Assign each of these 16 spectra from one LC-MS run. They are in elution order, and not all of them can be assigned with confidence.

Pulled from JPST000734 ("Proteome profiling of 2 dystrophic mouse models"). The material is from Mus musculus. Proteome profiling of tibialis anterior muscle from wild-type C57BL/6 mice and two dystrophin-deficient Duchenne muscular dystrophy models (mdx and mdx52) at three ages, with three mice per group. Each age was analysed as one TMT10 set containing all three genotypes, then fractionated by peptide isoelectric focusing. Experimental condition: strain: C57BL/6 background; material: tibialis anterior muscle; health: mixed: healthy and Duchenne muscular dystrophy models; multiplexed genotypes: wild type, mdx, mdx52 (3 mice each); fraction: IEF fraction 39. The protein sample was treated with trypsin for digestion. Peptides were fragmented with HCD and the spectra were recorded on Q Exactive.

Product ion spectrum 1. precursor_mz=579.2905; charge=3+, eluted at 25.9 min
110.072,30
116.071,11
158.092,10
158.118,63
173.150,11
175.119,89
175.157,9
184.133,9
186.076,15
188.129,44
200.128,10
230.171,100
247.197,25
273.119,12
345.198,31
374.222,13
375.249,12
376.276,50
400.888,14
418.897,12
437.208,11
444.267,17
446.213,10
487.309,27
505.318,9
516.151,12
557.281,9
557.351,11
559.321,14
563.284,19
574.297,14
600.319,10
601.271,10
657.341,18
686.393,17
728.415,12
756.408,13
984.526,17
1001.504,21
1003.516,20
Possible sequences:
1) [+229.1629]-DVIEEHGPSEK[+229.1629] with a calcium ion in place of two protons (+37.947 Da); the site is not settled (prob. 0.90)
Identified fragments:
110.072,30 (Imm-H)
116.071,11 (?)
158.092,10 (?)
158.118,63 (?)
173.150,11 (?)
175.119,89 (?)
175.157,9 (?)
184.133,9 (?)
186.076,15 (?)
188.129,44 (?)
200.128,10 (?)
230.171,100 (whole tag)
247.197,25 (?)
273.119,12 (?)
345.198,31 (b1)
374.222,13 (?)
375.249,12 (?)
376.276,50 (y1)
400.888,14 (?)
418.897,12 (?)
437.208,11 (?)
444.267,17 (b2)
446.213,10 (?)
487.309,27 (y2-18)
505.318,9 (y2)
516.151,12 (?)
557.281,9 (?)
557.351,11 (b3)
559.321,14 (?)
563.284,19 (?)
574.297,14 (?)
600.319,10 (?)
601.271,10 (?)
657.341,18 (?)
686.393,17 (b4)
728.415,12 (y5-18)
756.408,13 (?)
984.526,17 (?)
1001.504,21 (?)
1003.516,20 (?)

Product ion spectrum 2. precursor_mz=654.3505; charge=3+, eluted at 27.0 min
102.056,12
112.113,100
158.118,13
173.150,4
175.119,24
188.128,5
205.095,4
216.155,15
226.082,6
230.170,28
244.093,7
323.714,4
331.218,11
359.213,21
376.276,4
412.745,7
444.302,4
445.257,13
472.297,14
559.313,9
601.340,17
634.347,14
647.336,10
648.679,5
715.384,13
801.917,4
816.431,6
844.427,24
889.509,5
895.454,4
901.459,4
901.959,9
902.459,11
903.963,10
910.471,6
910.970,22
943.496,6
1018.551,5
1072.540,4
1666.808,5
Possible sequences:
1) [+229.1629]-ELENEVENDQK[+229.1629]R (prob. 0.75)
Identified fragments:
102.056,12 (Imm-E)
112.113,100 (?)
158.118,13 (?)
173.150,4 (?)
175.119,24 (y1)
188.128,5 (?)
205.095,4 (?)
216.155,15 (?)
226.082,6 (?)
230.170,28 (whole tag)
244.093,7 (?)
323.714,4 (?)
331.218,11 (a1)
359.213,21 (b1)
376.276,4 (?)
412.745,7 (?)
444.302,4 (a2)
445.257,13 (y5^2)
472.297,14 (b2)
559.313,9 (y7^2)
601.340,17 (b3)
634.347,14 (?)
647.336,10 (?)
648.679,5 (precursor-17^3)
715.384,13 (b4)
801.917,4 (y11^2)
816.431,6 (a5)
844.427,24 (b5)
889.509,5 (y5)
895.454,4 (?)
901.459,4 (?)
901.959,9 (?)
902.459,11 (?)
903.963,10 (?)
910.471,6 (?)
910.970,22 (?)
943.496,6 (b6)
1018.551,5 (y6)
1072.540,4 (b7)
1666.808,5 (?)

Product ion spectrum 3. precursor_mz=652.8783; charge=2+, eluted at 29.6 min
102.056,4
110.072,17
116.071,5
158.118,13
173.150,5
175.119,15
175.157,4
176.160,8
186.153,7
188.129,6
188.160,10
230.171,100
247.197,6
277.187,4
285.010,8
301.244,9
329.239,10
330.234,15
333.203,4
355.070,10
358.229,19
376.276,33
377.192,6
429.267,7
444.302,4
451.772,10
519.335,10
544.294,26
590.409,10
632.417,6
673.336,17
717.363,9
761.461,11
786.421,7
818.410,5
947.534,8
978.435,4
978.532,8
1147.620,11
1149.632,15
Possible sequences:
1) [+229.1629]-QADEIE[+14.0157]K[+229.1629] (prob. 0.90)
Identified fragments:
102.056,4 (Imm-E)
110.072,17 (?)
116.071,5 (?)
158.118,13 (?)
173.150,5 (?)
175.119,15 (?)
175.157,4 (?)
176.160,8 (?)
186.153,7 (?)
188.129,6 (?)
188.160,10 (?)
230.171,100 (whole tag)
247.197,6 (?)
277.187,4 (?)
285.010,8 (?)
301.244,9 (?)
329.239,10 (?)
330.234,15 (a1)
333.203,4 (?)
355.070,10 (?)
358.229,19 (b1)
376.276,33 (y1)
377.192,6 (?)
429.267,7 (b2)
444.302,4 (?)
451.772,10 (?)
519.335,10 (y2)
544.294,26 (b3)
590.409,10 (?)
632.417,6 (y3)
673.336,17 (b4)
717.363,9 (?)
761.461,11 (y4)
786.421,7 (b5)
818.410,5 (?)
947.534,8 (y6)
978.435,4 (?)
978.532,8 (?)
1147.620,11 (?)
1149.632,15 (?)

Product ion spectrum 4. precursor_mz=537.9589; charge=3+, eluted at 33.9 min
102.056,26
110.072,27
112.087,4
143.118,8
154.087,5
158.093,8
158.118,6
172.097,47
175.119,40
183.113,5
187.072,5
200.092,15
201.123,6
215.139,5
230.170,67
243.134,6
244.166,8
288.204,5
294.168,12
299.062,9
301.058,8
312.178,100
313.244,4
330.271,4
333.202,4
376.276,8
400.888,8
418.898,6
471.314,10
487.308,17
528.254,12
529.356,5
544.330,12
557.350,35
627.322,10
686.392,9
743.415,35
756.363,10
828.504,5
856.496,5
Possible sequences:
1) [+229.1629]-VK[+100.0160]EGLEVTDHR (prob. 0.90)
Identified fragments:
102.056,26 (Imm-E)
110.072,27 (Imm-H)
112.087,4 (Imm-R-17)
143.118,8 (?)
154.087,5 (?)
158.093,8 (y1-17)
158.118,6 (?)
172.097,47 (?)
175.119,40 (y1)
183.113,5 (int(VT-18))
187.072,5 (int(EG))
200.092,15 (?)
201.123,6 (int(VT))
215.139,5 (int(LE-28))
230.170,67 (whole tag)
243.134,6 (int(LE))
244.166,8 (?)
288.204,5 (?)
294.168,12 (y2-18)
299.062,9 (?)
301.058,8 (?)
312.178,100 (y2)
313.244,4 (?)
330.271,4 (?)
333.202,4 (?)
376.276,8 (?)
400.888,8 (?)
418.898,6 (?)
471.314,10 (?)
487.308,17 (?)
528.254,12 (y4)
529.356,5 (a2)
544.330,12 (?)
557.350,35 (b2)
627.322,10 (y5)
686.392,9 (b3)
743.415,35 (b4)
756.363,10 (y6)
828.504,5 (a5)
856.496,5 (b5)

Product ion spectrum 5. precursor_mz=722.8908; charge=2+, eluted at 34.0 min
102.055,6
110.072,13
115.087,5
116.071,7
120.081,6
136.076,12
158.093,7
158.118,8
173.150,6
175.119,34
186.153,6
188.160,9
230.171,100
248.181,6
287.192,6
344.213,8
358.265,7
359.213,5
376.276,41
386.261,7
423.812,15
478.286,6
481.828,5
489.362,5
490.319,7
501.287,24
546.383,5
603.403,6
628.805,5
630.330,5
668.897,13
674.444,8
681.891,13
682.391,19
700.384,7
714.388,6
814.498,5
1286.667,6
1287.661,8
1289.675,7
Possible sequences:
1) [+229.1629]-NNLEINGVADR via the M+1 peak (prob. 0.55)
2) [+229.1629]-NNLEIN[+0.9840]GVADR (prob. 0.05)
Identified fragments (first sequence):
102.055,6 (Imm-E)
110.072,13 (?)
115.087,5 (?)
116.071,7 (?)
120.081,6 (?)
136.076,12 (?)
158.093,7 (y1-17)
158.118,8 (?)
173.150,6 (?)
175.119,34 (y1)
186.153,6 (?)
188.160,9 (?)
230.171,100 (whole tag)
248.181,6 (?)
287.192,6 (?)
344.213,8 (b1)
358.265,7 (?)
359.213,5 (?)
376.276,41 (?)
386.261,7 (?)
423.812,15 (?)
478.286,6 (?)
481.828,5 (?)
489.362,5 (?)
490.319,7 (?)
501.287,24 (?)
546.383,5 (?)
603.403,6 (?)
628.805,5 (?)
630.330,5 (?)
668.897,13 (?)
674.444,8 (?)
681.891,13 (?)
682.391,19 (?)
700.384,7 (b4)
714.388,6 (?)
814.498,5 (?)
1286.667,6 (?)
1287.661,8 (?)
1289.675,7 (?)

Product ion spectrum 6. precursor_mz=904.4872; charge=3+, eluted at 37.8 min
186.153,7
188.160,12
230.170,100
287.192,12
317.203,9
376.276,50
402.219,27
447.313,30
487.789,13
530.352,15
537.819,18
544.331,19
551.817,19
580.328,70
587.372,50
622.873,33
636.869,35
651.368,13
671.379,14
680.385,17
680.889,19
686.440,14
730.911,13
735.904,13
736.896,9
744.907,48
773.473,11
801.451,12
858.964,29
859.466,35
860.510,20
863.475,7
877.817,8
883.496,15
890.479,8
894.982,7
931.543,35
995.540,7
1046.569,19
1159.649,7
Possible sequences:
1) [+229.1629]-GDK[+229.1629]TNQGISELN[+0.9840]ASSVGM[+15.9949]AK[+229.1629] (prob. 0.90)
Identified fragments:
186.153,7 (?)
188.160,12 (?)
230.170,100 (whole tag)
287.192,12 (b1)
317.203,9 (?)
376.276,50 (y1)
402.219,27 (b2)
447.313,30 (y2)
487.789,13 (b5^2)
530.352,15 (y3-64)
537.819,18 (?)
544.331,19 (?)
551.817,19 (b6^2)
580.328,70 (b7^2)
587.372,50 (y4-64)
622.873,33 (?)
636.869,35 (b8^2)
651.368,13 (y4)
671.379,14 (b9-18^2)
680.385,17 (b9^2)
680.889,19 (b9^2 isotope)
686.440,14 (y5-64)
730.911,13 (?)
735.904,13 (b10-18^2)
736.896,9 (?)
744.907,48 (b10^2)
773.473,11 (y6-64)
801.451,12 (b11^2)
858.964,29 (b12^2)
859.466,35 (b12^2 isotope)
860.510,20 (y7-64)
863.475,7 (?)
877.817,8 (?)
883.496,15 (?)
890.479,8 (?)
894.982,7 (?)
931.543,35 (y8-64)
995.540,7 (y8)
1046.569,19 (y9-64)
1159.649,7 (b7)

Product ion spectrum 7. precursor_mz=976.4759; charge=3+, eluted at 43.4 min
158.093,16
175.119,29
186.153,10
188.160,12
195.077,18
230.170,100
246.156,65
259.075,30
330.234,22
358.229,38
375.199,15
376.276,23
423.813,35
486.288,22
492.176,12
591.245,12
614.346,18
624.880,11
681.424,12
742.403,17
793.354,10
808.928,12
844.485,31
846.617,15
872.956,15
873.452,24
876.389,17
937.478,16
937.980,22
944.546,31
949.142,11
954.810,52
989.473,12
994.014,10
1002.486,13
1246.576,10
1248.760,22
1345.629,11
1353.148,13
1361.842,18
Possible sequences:
1) [+229.1629]-QQQQMEQEK[+229.1629]QELM[+15.9949]ASMEEAR via the M+1 peak (prob. 0.98)
Identified fragments:
158.093,16 (y1-17)
175.119,29 (y1)
186.153,10 (?)
188.160,12 (?)
195.077,18 (?)
230.170,100 (whole tag)
246.156,65 (y2)
259.075,30 (?)
330.234,22 (a1)
358.229,38 (b1)
375.199,15 (y3)
376.276,23 (?)
423.813,35 (?)
486.288,22 (b2)
492.176,12 (?)
591.245,12 (?)
614.346,18 (b3)
624.880,11 (?)
681.424,12 (?)
742.403,17 (b4)
793.354,10 (y7)
808.928,12 (b9^2)
844.485,31 (?)
846.617,15 (?)
872.956,15 (b10^2)
873.452,24 (b5)
876.389,17 (y8-64)
937.478,16 (b11^2)
937.980,22 (b11^2 isotope)
944.546,31 (?)
949.142,11 (?)
954.810,52 (precursor-64^3)
989.473,12 (y9-64)
994.014,10 (b12^2)
1002.486,13 (b6)
1246.576,10 (y11-64)
1248.760,22 (?)
1345.629,11 (?)
1353.148,13 (?)
1361.842,18 (?)

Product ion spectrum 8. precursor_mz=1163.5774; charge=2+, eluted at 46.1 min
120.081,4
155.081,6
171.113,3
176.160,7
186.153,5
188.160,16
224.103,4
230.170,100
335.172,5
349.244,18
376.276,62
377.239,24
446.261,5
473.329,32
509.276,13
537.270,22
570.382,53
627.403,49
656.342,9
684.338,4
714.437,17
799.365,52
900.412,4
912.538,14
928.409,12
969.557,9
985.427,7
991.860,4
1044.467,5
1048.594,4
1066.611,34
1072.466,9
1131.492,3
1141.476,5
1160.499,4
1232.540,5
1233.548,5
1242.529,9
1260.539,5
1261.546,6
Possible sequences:
1) [+229.1629]-FC[+57.0215]FDEGSSTPGPTSGPPK[+229.1629] (prob. 0.99)
Identified fragments:
120.081,4 (Imm-F)
155.081,6 (int(PG))
171.113,3 (?)
176.160,7 (?)
186.153,5 (?)
188.160,16 (?)
224.103,4 (?)
230.170,100 (whole tag)
335.172,5 (?)
349.244,18 (a1)
376.276,62 (y1)
377.239,24 (b1)
446.261,5 (?)
473.329,32 (y2)
509.276,13 (a2)
537.270,22 (b2)
570.382,53 (y3)
627.403,49 (y4)
656.342,9 (a3)
684.338,4 (b3)
714.437,17 (y5)
799.365,52 (b4)
900.412,4 (a5)
912.538,14 (y7)
928.409,12 (b5)
969.557,9 (y8)
985.427,7 (b6)
991.860,4 (?)
1044.467,5 (a7)
1048.594,4 (y9-18)
1066.611,34 (y9)
1072.466,9 (b7)
1131.492,3 (?)
1141.476,5 (b8-18)
1160.499,4 (?)
1232.540,5 (a9)
1233.548,5 (a9 isotope)
1242.529,9 (b9-18)
1260.539,5 (b9)
1261.546,6 (b9 isotope)

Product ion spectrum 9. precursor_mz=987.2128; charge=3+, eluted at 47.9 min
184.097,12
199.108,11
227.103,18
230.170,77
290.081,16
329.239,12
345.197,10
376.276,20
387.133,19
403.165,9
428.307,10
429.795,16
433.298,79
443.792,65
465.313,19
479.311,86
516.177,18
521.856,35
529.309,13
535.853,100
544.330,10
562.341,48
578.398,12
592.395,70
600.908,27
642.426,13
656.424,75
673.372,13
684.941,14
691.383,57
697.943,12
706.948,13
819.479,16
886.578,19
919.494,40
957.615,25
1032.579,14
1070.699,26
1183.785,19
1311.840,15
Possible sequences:
1) [+229.1629]-LK[+229.1629]GEALLQTPEC[+57.0215]EIK[+100.0160]EEGK[+229.1629] (prob. 0.90)
Identified fragments:
184.097,12 (?)
199.108,11 (int(TP))
227.103,18 (int(PE))
230.170,77 (whole tag)
290.081,16 (int(EC[+57.0215]))
329.239,12 (?)
345.197,10 (?)
376.276,20 (y1)
387.133,19 (int(PEC[+57.0215]))
403.165,9 (int(C[+57.0215]EI))
428.307,10 (?)
429.795,16 (?)
433.298,79 (y2)
443.792,65 (b4^2)
465.313,19 (?)
479.311,86 (b5^2)
516.177,18 (int(PEC[+57.0215]E))
521.856,35 (?)
529.309,13 (?)
535.853,100 (b6^2)
544.330,10 (y3-18)
562.341,48 (y3)
578.398,12 (?)
592.395,70 (b7^2)
600.908,27 (?)
642.426,13 (?)
656.424,75 (b8^2)
673.372,13 (y4-18)
684.941,14 (?)
691.383,57 (y4)
697.943,12 (b9-18^2)
706.948,13 (b9^2)
819.479,16 (?)
886.578,19 (b4)
919.494,40 (y5)
957.615,25 (b5)
1032.579,14 (y6)
1070.699,26 (b6)
1183.785,19 (b7)
1311.840,15 (b8)

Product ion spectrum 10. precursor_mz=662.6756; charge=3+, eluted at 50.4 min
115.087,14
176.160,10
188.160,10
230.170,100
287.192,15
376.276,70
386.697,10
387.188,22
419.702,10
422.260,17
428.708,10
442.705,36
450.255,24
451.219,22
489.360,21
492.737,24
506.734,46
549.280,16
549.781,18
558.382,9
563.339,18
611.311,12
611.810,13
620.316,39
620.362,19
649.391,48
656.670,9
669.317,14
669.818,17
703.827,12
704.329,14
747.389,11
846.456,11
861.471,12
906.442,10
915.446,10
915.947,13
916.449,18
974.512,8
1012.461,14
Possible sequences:
1) [+229.1629]-GYLGPEQLPDC[+57.0215]LK[+229.1629] with a calcium ion in place of two protons (+37.947 Da) (unlocalised) (prob. 0.90)
Identified fragments:
115.087,14 (?)
176.160,10 (?)
188.160,10 (?)
230.170,100 (whole tag)
287.192,15 (b1)
376.276,70 (y1)
386.697,10 (?)
387.188,22 (?)
419.702,10 (?)
422.260,17 (a2)
428.708,10 (?)
442.705,36 (?)
450.255,24 (b2)
451.219,22 (?)
489.360,21 (y2)
492.737,24 (?)
506.734,46 (?)
549.280,16 (?)
549.781,18 (?)
558.382,9 (?)
563.339,18 (b3)
611.311,12 (?)
611.810,13 (?)
620.316,39 (?)
620.362,19 (b4)
649.391,48 (y3)
656.670,9 (precursor-18^3)
669.317,14 (?)
669.818,17 (?)
703.827,12 (y10-17^2)
704.329,14 (y10-17^2 isotope)
747.389,11 (y4-17)
846.456,11 (?)
861.471,12 (y5)
906.442,10 (?)
915.446,10 (?)
915.947,13 (?)
916.449,18 (?)
974.512,8 (?)
1012.461,14 (b7)

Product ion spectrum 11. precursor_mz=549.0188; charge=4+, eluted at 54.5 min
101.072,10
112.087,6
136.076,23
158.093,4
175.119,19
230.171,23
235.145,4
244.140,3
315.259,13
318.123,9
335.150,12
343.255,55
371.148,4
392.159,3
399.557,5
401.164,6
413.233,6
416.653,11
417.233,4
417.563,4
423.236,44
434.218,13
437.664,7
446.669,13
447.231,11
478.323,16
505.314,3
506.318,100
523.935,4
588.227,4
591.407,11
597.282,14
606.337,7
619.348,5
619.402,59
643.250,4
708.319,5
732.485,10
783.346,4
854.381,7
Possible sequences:
1) [+229.1629]-LYILQASPADAGEYVC[+57.0215]R and a calcium ion in place of two protons (+37.947 Da), position not fixed by the fragments (prob. 0.90)
Identified fragments:
101.072,10 (Imm-Q)
112.087,6 (Imm-R-17)
136.076,23 (Imm-Y)
158.093,4 (y1-17)
175.119,19 (y1)
230.171,23 (whole tag)
235.145,4 (?)
244.140,3 (?)
315.259,13 (a1)
318.123,9 (y2-17)
335.150,12 (y2)
343.255,55 (b1)
371.148,4 (?)
392.159,3 (?)
399.557,5 (?)
401.164,6 (?)
413.233,6 (?)
416.653,11 (?)
417.233,4 (?)
417.563,4 (?)
423.236,44 (?)
434.218,13 (y3)
437.664,7 (?)
446.669,13 (?)
447.231,11 (?)
478.323,16 (a2)
505.314,3 (?)
506.318,100 (b2)
523.935,4 (?)
588.227,4 (y10^2)
591.407,11 (a3)
597.282,14 (y4)
606.337,7 (?)
619.348,5 (?)
619.402,59 (b3)
643.250,4 (?)
708.319,5 (y5-18)
732.485,10 (b4)
783.346,4 (y6)
854.381,7 (y7)

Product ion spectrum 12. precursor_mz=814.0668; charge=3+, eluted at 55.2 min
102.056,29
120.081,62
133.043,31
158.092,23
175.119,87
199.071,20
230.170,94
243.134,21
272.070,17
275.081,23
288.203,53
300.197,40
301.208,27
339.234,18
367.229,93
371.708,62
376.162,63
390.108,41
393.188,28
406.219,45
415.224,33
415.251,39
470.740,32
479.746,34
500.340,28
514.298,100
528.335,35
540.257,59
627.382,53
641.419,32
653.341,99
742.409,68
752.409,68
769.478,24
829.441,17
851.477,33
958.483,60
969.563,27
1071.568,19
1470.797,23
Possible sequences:
1) [+229.1629]-HFIDSELEC[+57.0215]NDVVLFW[+31.9898]R (prob. 0.90)
Identified fragments:
102.056,29 (Imm-E)
120.081,62 (Imm-F)
133.043,31 (Imm-C(cam))
158.092,23 (y1-17)
175.119,87 (y1)
199.071,20 (?)
230.170,94 (whole tag)
243.134,21 (int(EL))
272.070,17 (?)
275.081,23 (int(C[+57.0215]N))
288.203,53 (?)
300.197,40 (?)
301.208,27 (?)
339.234,18 (a1)
367.229,93 (b1)
371.708,62 (b4^2)
376.162,63 (y2-17)
390.108,41 (int(C[+57.0215]ND))
393.188,28 (y2)
406.219,45 (b5-18^2)
415.224,33 (b5^2)
415.251,39 (?)
470.740,32 (b6-18^2)
479.746,34 (b6^2)
500.340,28 (?)
514.298,100 (b2)
528.335,35 (?)
540.257,59 (y3)
627.382,53 (b3)
641.419,32 (?)
653.341,99 (y4)
742.409,68 (b4)
752.409,68 (y5)
769.478,24 (?)
829.441,17 (b5)
851.477,33 (y6)
958.483,60 (b6)
969.563,27 (?)
1071.568,19 (b7)
1470.797,23 (?)

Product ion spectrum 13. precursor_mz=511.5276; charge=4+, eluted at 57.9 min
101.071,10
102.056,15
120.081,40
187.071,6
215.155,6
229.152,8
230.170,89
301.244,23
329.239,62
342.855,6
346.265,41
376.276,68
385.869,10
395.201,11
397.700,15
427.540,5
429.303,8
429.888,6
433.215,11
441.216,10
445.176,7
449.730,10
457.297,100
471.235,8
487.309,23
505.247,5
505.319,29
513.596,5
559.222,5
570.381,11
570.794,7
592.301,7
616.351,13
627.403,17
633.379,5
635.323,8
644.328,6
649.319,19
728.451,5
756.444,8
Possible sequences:
1) [+229.1629]-VQLGEFLENLQEK[+229.1629], carrying a calcium ion in place of two protons (+37.947 Da) at an undetermined site (prob. 0.90)
Identified fragments:
101.071,10 (Imm-Q)
102.056,15 (Imm-E)
120.081,40 (Imm-F)
187.071,6 (int(GE))
215.155,6 (?)
229.152,8 (?)
230.170,89 (whole tag)
301.244,23 (a1)
329.239,62 (b1)
342.855,6 (?)
346.265,41 (?)
376.276,68 (y1)
385.869,10 (?)
395.201,11 (?)
397.700,15 (?)
427.540,5 (?)
429.303,8 (a2)
429.888,6 (?)
433.215,11 (?)
441.216,10 (?)
445.176,7 (?)
449.730,10 (?)
457.297,100 (b2)
471.235,8 (?)
487.309,23 (y2-18)
505.247,5 (y6-18^2)
505.319,29 (y2)
513.596,5 (?)
559.222,5 (?)
570.381,11 (b3)
570.794,7 (y7^2)
592.301,7 (?)
616.351,13 (y3-17)
627.403,17 (b4)
633.379,5 (y3)
635.323,8 (y8-18^2)
644.328,6 (y8^2)
649.319,19 (?)
728.451,5 (y4-18)
756.444,8 (b5)

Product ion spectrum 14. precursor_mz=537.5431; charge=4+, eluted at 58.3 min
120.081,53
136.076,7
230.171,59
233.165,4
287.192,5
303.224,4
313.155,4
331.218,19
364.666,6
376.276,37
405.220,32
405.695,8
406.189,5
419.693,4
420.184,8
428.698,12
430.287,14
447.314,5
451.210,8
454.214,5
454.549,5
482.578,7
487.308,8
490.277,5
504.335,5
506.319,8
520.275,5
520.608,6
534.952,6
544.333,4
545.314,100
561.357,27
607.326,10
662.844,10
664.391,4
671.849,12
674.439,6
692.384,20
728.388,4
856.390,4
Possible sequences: no peptide assigned

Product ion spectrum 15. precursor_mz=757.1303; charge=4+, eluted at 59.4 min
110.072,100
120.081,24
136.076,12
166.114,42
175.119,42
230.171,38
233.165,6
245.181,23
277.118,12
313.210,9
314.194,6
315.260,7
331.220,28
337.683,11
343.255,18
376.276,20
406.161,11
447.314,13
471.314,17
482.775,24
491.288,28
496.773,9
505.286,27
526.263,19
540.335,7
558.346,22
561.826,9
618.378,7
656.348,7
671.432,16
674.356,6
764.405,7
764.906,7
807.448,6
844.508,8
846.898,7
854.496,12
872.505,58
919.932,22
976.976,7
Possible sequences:
1) [+229.1629]-LQSLSNHLFEELAM[+15.9949]DVYDEVDRR via the M+1 peak (prob. 0.99)
Identified fragments:
110.072,100 (Imm-H)
120.081,24 (Imm-F)
136.076,12 (Imm-Y)
166.114,42 (y2^2)
175.119,42 (y1)
230.171,38 (whole tag)
233.165,6 (?)
245.181,23 (?)
277.118,12 (int(FE))
313.210,9 (y2-18)
314.194,6 (y2-17)
315.260,7 (a1)
331.220,28 (y2)
337.683,11 (y5^2)
343.255,18 (b1)
376.276,20 (?)
406.161,11 (int(FEE))
447.314,13 (?)
471.314,17 (b2)
482.775,24 (?)
491.288,28 (?)
496.773,9 (b7-17^2)
505.286,27 (b7^2)
526.263,19 (y8^2)
540.335,7 (b3-18)
558.346,22 (b3)
561.826,9 (b8^2)
618.378,7 (?)
656.348,7 (y5-18)
671.432,16 (b4)
674.356,6 (y5)
764.405,7 (b11^2)
764.906,7 (b11^2 isotope)
807.448,6 (?)
844.508,8 (a6)
846.898,7 (?)
854.496,12 (b6-18)
872.505,58 (b6)
919.932,22 (?)
976.976,7 (?)

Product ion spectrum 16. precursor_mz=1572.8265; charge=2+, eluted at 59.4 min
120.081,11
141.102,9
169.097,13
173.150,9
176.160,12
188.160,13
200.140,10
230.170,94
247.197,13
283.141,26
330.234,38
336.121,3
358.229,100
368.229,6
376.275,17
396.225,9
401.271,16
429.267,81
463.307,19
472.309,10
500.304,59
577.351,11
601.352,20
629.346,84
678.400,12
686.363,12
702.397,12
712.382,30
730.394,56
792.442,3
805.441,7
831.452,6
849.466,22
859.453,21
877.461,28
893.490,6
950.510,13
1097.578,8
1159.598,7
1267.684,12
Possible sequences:
1) [+229.1629]-QAAETFPANIQVVYDGLFGTNTNSK[+229.1629] via the M+1 peak (prob. 0.98)
Identified fragments:
120.081,11 (Imm-F)
141.102,9 (int(PA-28))
169.097,13 (int(PA))
173.150,9 (?)
176.160,12 (?)
188.160,13 (?)
200.140,10 (?)
230.170,94 (whole tag)
247.197,13 (?)
283.141,26 (int(PAN))
330.234,38 (a1)
336.121,3 (int(YDG))
358.229,100 (b1)
368.229,6 (?)
376.275,17 (y1)
396.225,9 (int(PANI))
401.271,16 (a2)
429.267,81 (b2)
463.307,19 (y2)
472.309,10 (a3)
500.304,59 (b3)
577.351,11 (y3)
601.352,20 (a4)
629.346,84 (b4)
678.400,12 (y4)
686.363,12 (?)
702.397,12 (a5)
712.382,30 (b5-18)
730.394,56 (b5)
792.442,3 (y5)
805.441,7 (?)
831.452,6 (?)
849.466,22 (a6)
859.453,21 (b6-18)
877.461,28 (b6)
893.490,6 (y6)
950.510,13 (y7)
1097.578,8 (y8)
1159.598,7 (b9)
1267.684,12 (y10)